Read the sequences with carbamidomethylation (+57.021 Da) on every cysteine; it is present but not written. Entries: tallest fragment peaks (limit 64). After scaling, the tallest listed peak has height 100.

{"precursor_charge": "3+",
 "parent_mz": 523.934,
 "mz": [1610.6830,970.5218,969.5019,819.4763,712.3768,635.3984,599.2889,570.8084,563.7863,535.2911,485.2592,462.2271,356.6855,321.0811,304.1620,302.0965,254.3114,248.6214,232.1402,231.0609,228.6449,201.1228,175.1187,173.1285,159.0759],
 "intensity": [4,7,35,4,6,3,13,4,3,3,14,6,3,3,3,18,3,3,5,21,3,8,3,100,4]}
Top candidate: SIDDAVGSLLHTEGR
Est. probability: 0.99
PTMs: none | Chemical formula: C65H108N20O25 | Theoretical neutral mass: 1568.7794 Da | Backbone bonds with an ion: 7 of 14 | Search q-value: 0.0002 | Source protein: DNA repair and recombination protein RAD54-like (csb-1, Q93781) | Position in protein: 779-793 | Species: Caenorhabditis elegans | Observed mass: 1568.780 Da | Residues whose order the peaks leave open: S1-I2, D3-V6, G7-L9, T12-E13
Marked peaks:
175.1187: y1
232.1402: y2
462.2271: y4
599.2889: y5
712.3768: y6
969.5019: y9
485.2592: y9^2+
201.1228: b2
173.1285: a2
231.0609: internal DD
302.0965: internal DDA

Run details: Sampled organism(s): Caenorhabditis elegans. Experimental condition: material: whole worm lysate, RNA bait pulldown; time: gravid adult; medium: NGM plates with E. coli HB101. Peptides were produced with trypsin as the protease. Which instrument? Q Exactive. Fragment peaks have been charge-reduced to 1+ wherever their charge could be determined.